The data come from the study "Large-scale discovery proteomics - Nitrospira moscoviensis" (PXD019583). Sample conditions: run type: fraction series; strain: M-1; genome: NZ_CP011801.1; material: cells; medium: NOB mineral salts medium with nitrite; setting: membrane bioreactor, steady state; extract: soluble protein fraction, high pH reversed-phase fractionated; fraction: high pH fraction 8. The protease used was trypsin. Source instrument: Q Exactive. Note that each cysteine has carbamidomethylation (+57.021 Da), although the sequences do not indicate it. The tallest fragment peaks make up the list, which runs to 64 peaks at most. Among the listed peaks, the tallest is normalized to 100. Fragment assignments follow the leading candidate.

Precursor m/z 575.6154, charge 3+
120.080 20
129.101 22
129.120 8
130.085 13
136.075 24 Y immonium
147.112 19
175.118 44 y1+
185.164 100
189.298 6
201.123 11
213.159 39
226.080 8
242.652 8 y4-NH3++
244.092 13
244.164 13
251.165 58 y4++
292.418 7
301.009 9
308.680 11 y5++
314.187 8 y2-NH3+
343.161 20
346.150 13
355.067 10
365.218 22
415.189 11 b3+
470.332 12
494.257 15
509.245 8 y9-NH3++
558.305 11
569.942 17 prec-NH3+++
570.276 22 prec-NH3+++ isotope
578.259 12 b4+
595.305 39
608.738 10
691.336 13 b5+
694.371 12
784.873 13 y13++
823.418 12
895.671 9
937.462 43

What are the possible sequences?
REEYLASMEDGLRR
Chance of being right: 99%

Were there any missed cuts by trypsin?
2, C-terminal to R1 and R13.

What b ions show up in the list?
b3, b4 and b5.

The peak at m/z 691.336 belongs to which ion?
The ion b5+ accounts for m/z 691.336: the first 5 residues (REEYL), charge 1+.